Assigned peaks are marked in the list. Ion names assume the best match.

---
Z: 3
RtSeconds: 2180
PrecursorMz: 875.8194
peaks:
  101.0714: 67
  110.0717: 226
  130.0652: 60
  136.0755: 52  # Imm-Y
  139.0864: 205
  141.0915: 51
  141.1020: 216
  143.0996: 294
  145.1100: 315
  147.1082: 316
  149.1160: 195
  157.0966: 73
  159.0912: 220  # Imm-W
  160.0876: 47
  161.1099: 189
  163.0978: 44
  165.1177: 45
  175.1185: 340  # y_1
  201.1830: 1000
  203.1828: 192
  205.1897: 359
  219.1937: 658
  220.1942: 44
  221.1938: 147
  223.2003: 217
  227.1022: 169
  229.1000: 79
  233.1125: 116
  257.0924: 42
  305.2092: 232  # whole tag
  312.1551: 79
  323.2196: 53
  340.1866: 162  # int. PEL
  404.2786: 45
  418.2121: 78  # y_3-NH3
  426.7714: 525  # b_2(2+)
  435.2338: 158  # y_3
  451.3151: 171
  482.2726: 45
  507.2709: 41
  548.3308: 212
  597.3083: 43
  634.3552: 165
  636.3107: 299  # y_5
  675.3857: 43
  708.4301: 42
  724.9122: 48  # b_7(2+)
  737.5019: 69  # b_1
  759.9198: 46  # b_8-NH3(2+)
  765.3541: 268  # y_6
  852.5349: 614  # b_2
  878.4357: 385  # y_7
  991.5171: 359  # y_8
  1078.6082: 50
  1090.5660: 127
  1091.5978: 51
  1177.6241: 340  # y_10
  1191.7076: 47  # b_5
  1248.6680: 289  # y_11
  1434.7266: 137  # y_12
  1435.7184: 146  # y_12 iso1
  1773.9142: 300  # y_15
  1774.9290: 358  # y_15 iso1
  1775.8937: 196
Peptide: (+304.21)-K(+304.21)DPELWASVLLESNPYR
Estimated confidence: confident
Molecular formula: C106[13C]14H189N29[15N]2O34
Calculated monoisotopic mass: 2624.4424 Da
Error: -2.3 ppm
Explained intensity: 45%
Cleavages seen: 11 of 16
Observed mass: 2624.436 Da
Stretches of unproven order: P3-L5, S8-V9, S13-N14, P15-Y16

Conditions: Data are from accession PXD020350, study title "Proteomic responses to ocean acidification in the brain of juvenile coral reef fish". The sample was sourced from Acanthochromis polyacanthus. The sample: material: whole brain; time: juvenile, 5 weeks old; extract: protein, tryptic peptides, SCX fractionated; mixed channels: control and elevated CO2 (short-term, long-term, inter-generational) for sensitive and tolerant parental phenotypes. Protein digestion was performed with trypsin. Spectrometer: Q Exactive HF.